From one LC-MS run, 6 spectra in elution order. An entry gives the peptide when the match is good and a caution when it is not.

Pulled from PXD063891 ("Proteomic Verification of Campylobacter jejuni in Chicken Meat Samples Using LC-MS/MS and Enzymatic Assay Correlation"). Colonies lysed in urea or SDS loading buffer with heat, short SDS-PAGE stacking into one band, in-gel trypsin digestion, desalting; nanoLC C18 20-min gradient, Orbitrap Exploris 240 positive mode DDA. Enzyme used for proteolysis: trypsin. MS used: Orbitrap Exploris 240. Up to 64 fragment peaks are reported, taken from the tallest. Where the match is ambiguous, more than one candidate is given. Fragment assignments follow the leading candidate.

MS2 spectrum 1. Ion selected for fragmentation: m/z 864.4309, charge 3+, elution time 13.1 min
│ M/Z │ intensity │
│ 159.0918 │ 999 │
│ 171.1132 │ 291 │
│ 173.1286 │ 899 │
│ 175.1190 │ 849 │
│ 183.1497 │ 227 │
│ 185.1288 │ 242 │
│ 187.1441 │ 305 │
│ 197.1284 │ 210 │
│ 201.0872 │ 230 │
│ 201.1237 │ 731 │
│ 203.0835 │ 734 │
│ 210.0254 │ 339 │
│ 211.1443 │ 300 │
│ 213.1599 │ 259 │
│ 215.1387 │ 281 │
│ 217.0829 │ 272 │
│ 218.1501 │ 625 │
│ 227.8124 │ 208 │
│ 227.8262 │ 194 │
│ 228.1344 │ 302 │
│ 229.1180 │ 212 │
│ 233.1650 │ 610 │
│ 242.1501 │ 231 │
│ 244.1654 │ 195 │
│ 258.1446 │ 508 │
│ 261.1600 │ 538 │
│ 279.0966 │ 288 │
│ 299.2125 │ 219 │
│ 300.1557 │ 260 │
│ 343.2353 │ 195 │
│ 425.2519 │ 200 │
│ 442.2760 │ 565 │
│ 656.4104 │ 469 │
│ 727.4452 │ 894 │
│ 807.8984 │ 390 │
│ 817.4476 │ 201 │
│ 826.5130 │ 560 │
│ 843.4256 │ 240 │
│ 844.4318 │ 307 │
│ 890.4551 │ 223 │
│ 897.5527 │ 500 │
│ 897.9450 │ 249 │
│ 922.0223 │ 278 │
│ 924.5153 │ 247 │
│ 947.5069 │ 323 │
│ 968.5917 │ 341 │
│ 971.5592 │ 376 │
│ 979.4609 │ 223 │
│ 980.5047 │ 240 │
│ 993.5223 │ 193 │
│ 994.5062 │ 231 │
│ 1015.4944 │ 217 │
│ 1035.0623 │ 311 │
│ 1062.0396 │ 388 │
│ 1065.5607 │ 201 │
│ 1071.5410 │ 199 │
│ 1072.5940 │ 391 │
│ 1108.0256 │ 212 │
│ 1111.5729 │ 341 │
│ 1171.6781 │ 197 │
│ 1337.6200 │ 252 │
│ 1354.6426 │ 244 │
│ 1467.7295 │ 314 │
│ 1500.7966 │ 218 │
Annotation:
- 175.12: y1
- 442.28: y4
- 656.41: y6
- 727.45: y7
- 826.51: y8
- 897.55: y9
- 968.59: y10
- 228.13: b2
- 979.46: b8
- 425.25: y4-NH3
- 242.15: internal AAV
- 300.16: internal DLA
- 159.09: imm(W)
Top candidate: INKMESEFWDDDLAAVATLPGLR (strong)
Modified residues: none | Formula: C115H179N29O37S | Calculated monoisotopic mass: 2590.2737 Da | Precursor error: -1.1 ppm | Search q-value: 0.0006

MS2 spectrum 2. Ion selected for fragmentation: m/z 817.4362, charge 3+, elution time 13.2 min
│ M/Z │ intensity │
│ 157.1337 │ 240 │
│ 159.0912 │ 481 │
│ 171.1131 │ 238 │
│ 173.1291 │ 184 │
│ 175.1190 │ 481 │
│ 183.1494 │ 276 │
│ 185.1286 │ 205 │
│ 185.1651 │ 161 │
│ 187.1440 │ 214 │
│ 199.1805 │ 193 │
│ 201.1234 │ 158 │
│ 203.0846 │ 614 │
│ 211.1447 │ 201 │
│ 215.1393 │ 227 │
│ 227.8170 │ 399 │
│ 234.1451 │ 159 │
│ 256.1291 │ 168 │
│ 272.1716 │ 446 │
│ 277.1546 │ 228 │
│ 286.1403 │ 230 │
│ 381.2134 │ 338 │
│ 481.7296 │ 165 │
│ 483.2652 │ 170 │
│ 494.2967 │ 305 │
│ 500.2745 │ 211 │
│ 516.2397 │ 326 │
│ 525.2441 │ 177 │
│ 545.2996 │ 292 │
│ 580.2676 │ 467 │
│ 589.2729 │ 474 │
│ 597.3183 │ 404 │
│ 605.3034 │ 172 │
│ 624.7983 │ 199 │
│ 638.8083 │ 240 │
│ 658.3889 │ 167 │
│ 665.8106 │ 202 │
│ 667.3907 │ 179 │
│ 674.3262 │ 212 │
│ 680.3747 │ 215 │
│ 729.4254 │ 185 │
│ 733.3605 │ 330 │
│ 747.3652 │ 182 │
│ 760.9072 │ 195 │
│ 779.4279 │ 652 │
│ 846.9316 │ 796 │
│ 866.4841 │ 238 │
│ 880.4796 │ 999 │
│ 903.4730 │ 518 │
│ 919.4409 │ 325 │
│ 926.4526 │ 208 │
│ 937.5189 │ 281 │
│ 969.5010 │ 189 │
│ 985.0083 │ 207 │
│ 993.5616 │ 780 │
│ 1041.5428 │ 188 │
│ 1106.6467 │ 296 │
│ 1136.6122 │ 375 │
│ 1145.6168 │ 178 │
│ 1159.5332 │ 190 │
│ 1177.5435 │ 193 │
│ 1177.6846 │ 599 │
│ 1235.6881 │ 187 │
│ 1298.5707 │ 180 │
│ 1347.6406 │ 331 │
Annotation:
- 483.27: y5
- 667.39: y7
- 866.48: y9
- 937.52: y10
- 1136.61: y12
- 1235.69: y13
- 1041.54: y21²⁺
- 256.13: b3
Top candidate: SAPLSETDTLSIVAQAAQALGAAHK (strong)
Modified residues: none | Formula: C105H176N30O37 | Calculated monoisotopic mass: 2449.2813 Da | Precursor error: +2.2 ppm | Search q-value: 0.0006
Probably co-isolated: GAPAAHEVWGNSVAILTGDLLFSK (3+), giving y2 234.15, y3 381.21, y4 494.30, b8 733.36, y7 779.43, y8 880.48, b9 919.44, y9 993.56, y10 1106.65, b12 1177.54, y11 1177.68, b14 1347.64

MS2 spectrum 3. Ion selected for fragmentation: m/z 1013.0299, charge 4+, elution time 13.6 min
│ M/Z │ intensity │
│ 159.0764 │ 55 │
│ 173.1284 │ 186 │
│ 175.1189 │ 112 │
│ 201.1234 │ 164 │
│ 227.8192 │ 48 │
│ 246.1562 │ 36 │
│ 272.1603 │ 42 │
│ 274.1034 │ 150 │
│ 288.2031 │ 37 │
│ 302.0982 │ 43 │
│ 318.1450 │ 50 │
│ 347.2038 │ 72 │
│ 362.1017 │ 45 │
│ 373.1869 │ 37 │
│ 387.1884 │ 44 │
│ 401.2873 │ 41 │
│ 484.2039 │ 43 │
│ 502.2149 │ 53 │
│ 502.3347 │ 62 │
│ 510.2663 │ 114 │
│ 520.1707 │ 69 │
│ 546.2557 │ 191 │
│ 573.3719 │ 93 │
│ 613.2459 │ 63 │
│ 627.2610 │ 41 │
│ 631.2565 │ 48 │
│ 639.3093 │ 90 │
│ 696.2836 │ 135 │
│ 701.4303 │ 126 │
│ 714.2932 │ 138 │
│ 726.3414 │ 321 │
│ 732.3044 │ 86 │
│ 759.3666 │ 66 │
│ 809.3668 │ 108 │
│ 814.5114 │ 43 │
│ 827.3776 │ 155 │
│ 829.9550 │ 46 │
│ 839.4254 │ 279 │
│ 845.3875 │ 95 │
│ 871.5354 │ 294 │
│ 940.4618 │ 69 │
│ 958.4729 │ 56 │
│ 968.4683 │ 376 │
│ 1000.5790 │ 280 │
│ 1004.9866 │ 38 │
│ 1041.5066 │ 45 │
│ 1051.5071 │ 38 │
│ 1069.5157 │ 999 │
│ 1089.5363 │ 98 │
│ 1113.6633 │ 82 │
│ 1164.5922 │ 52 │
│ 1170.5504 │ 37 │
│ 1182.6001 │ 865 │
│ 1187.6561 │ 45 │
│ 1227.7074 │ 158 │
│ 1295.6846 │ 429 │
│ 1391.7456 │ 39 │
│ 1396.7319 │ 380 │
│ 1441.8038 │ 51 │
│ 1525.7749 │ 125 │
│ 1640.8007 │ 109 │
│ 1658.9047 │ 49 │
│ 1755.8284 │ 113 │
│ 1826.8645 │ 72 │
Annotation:
- 175.12: y1
- 288.20: y2
- 401.29: y3
- 502.33: y4
- 573.37: y5
- 701.43: y6
- 814.51: y7
- 871.54: y8
- 1000.58: y9
- 1113.66: y10
- 1227.71: y11
- 1441.80: y13
- 159.08: b2
- 274.10: b3
- 520.17: b5
- 1089.54: b22²⁺
- 318.15: internal PGY
- 362.10: internal DMD
- 373.19: internal PFQ
- 546.26: internal PGYLD
Top candidate: SADMDPFQVAAAGGHKDVLPAVPGYLDVNLEGLQATLLR (strong)
Modified residues: none | Formula: C180H286N48O56S | Calculated monoisotopic mass: 4048.0728 Da | Precursor error: +4.4 ppm | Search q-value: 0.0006
Probably co-isolated: SLADDETLLTELSEYTAR (2+), giving b2 201.12, y2 246.16, b3 272.16, y3 347.20, b4 387.19, b5 502.21, y4 510.27, b6 631.26, y5 639.31, y6 726.34, b7 732.30, y7 839.43, b8 845.39, b9 958.47, y8 968.47, y9 1069.52, y10 1182.60, y11 1295.68, y12 1396.73, y13 1525.77, y14 1640.80, y15 1755.83, y16 1826.86

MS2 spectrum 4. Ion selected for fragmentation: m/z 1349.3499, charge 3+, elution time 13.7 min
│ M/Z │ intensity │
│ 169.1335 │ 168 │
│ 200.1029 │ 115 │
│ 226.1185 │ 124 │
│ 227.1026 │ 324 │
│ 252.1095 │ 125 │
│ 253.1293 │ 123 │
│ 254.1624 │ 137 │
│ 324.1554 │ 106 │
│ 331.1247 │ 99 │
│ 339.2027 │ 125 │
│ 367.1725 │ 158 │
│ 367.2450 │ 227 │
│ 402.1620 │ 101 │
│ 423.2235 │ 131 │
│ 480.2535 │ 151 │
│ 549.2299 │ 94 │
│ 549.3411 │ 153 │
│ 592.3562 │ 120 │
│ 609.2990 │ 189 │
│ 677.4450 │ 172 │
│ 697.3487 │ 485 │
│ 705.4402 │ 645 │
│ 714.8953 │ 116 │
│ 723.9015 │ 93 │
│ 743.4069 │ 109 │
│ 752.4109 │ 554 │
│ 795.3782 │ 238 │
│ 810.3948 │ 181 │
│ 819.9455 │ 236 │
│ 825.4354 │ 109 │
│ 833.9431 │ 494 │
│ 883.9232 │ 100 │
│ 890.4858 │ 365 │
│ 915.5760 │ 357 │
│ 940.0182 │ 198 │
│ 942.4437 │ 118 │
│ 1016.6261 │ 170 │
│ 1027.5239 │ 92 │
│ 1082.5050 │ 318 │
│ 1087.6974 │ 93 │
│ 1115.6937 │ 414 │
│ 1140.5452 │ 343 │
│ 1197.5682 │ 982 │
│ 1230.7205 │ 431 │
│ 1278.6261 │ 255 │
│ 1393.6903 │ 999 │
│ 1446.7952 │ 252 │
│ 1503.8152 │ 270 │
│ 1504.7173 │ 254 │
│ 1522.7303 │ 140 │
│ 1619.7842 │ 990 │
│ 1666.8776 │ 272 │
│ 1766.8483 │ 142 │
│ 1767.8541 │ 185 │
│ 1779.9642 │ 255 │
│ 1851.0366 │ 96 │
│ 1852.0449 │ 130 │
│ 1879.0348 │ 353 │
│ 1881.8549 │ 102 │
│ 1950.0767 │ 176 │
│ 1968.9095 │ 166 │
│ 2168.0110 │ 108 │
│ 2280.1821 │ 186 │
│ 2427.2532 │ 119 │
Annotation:
- 253.13: y2
- 367.17: y3
- 480.25: y4
- 609.30: y5
- 795.38: y6
- 942.44: y7
- 1140.55: y9
- 1197.57: y10
- 1393.69: y12
- 697.35: y12²⁺
- 1522.73: y13
- 1619.78: y14
- 810.39: y14²⁺
- 1766.85: y15
- 883.92: y15²⁺
- 1968.91: y17
- 2168.01: y19
- 254.16: b2
- 367.25: b3
- 592.36: b5
- 705.44: b6
- 915.58: b8
- 1016.63: b9
- 1115.69: b10
- 1230.72: b11
- 1446.80: b13
- 723.90: b13²⁺
- 1503.82: b14
- 752.41: b14²⁺
- 1666.88: b15
- 833.94: b15²⁺
- 1779.96: b16
- 890.49: b16²⁺
- 1879.03: b17
- 940.02: b17²⁺
- 1950.08: b18
- 2280.18: b21
- 2427.25: b22
- 1278.63: y11-H2O
- 1504.72: y13-H2O
- 549.34: b10-H2O²⁺
- 714.90: b13-H2O²⁺
- 743.41: b14-H2O²⁺
- 825.44: b15-NH3²⁺
- 677.45: a6
- 1087.70: a10
- 1851.04: a17
- 200.10: internal AQ
- 226.12: internal PQ
- 227.10: internal PE
- 252.11: internal NH
- 324.16: internal PEP
- 331.12: internal QSD
- 339.20: internal LPQ
- 402.16: internal AQSD
- 423.22: internal PEPV
- 1767.85: y15 isotope
- 1852.04: a17 isotope
Top candidate: RPLPQLPITVDSEGYLVAQSDFPEPVGPTFWEINHP (very strong)
Modified residues: none | Formula: C188H277N45O55 | Calculated monoisotopic mass: 4045.0262 Da | Precursor error: +0.4 ppm | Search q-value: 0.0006

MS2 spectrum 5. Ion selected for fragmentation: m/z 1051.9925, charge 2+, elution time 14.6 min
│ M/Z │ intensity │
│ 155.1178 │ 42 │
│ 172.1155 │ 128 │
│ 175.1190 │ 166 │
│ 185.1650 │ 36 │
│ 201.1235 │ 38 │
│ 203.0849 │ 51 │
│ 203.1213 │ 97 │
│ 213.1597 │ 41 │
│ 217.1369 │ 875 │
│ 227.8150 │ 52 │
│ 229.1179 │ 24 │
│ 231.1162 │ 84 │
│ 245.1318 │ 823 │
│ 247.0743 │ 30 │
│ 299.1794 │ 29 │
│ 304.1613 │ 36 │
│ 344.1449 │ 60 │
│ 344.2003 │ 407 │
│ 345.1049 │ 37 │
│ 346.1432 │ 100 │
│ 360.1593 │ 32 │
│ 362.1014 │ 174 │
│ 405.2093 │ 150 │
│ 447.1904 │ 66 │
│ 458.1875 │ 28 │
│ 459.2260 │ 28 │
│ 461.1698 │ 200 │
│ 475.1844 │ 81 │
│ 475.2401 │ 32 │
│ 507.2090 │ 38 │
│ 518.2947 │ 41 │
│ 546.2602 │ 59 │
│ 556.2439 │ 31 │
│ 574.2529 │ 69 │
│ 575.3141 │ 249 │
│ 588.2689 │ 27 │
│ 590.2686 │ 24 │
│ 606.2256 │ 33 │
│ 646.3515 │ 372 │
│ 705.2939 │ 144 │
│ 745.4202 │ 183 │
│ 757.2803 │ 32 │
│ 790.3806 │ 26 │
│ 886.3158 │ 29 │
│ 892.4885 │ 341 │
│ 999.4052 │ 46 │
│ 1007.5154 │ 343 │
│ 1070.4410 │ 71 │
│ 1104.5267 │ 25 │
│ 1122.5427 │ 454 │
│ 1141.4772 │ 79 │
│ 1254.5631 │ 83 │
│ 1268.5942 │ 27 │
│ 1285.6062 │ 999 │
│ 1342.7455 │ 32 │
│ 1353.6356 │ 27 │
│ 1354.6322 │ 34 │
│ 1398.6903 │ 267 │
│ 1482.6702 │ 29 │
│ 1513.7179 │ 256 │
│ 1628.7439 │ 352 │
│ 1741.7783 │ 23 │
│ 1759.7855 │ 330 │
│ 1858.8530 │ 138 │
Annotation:
- 175.12: y1
- 304.16: y2
- 405.21: y3
- 518.29: y4
- 575.31: y5
- 646.35: y6
- 745.42: y7
- 892.49: y8
- 1007.52: y9
- 1122.54: y10
- 1285.61: y11
- 1398.69: y12
- 1513.72: y13
- 1628.74: y14
- 1759.79: y15
- 1858.85: y16
- 245.13: b2
- 344.20: b3
- 475.24: b4
- 590.27: b5
- 705.29: b6
- 1104.53: y10-H2O
- 1741.78: y15-H2O
- 217.14: a2
- 185.17: internal IV-CO
- 201.12: internal DI-CO
- 203.12: internal VM-CO
- 213.16: internal IV
- 229.12: internal DI
- 231.12: internal VM
- 247.07: internal MD
- 344.14: internal DDI
- 346.14: internal VMD
- 362.10: internal MDD
- 459.23: internal IVMD
- 461.17: internal VMDD
- 475.18: internal MDDI
- 507.21: internal DDIY
Top candidate: MIVMDDIYDDFVAGLTER (moderate); MIVMDDIYDDFVAGITER (very weak)

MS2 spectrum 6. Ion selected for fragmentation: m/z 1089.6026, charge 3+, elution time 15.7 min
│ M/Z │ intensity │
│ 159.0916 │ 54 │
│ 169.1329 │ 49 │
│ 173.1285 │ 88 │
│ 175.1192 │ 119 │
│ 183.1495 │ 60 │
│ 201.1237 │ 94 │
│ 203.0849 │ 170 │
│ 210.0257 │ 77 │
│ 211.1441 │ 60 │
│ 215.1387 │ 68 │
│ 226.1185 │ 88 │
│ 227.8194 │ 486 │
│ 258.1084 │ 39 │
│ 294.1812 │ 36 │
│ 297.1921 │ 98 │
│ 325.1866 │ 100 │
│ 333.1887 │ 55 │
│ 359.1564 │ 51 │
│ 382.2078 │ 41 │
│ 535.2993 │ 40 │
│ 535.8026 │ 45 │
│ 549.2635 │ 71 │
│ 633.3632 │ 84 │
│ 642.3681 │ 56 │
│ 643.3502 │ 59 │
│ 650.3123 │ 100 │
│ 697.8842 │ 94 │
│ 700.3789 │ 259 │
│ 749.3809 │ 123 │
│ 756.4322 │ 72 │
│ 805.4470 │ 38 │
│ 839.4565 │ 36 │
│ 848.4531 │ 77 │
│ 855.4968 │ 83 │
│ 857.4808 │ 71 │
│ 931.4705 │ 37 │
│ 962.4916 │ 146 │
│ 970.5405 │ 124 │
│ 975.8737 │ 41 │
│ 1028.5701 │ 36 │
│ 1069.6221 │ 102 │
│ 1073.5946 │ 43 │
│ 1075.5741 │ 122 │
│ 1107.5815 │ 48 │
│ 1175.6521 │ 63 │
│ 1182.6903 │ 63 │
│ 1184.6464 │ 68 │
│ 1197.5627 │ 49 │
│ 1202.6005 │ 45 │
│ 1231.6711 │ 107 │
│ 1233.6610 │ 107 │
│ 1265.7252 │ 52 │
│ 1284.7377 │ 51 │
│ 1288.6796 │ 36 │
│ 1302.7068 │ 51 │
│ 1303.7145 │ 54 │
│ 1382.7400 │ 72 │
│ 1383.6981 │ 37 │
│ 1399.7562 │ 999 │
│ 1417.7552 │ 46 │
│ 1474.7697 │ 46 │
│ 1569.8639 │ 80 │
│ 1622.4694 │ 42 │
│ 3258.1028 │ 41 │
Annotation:
- 175.12: y1
- 333.19: y3
- 549.26: y5
- 650.31: y6
- 749.38: y7
- 848.45: y8
- 962.49: y9
- 1075.57: y10
- 1231.67: y12
- 1302.71: y13
- 1399.76: y14
- 700.38: y14²⁺
- 1569.86: y16
- 215.14: b2
- 857.48: b8
- 1382.74: y14-NH3
- 294.18: b3-H2O
- 1265.73: b12-H2O
- 173.13: internal SL-CO
- 183.15: internal PL-CO
- 201.12: internal SL
- 211.14: internal PL
- 226.12: internal PAG
- 258.11: internal EAG
- 325.19: internal PAGV
- 359.16: internal TEAG
- 643.35: internal PLTSLM
- 1303.71: y13 isotope
Top candidate: LTPLTSLMLVDVLTEAGLPAGVLNVVTSESAR (very strong)
Modified residues: none | Formula: C144H248N36O47S | Calculated monoisotopic mass: 3265.7843 Da | Precursor error: +0.5 ppm | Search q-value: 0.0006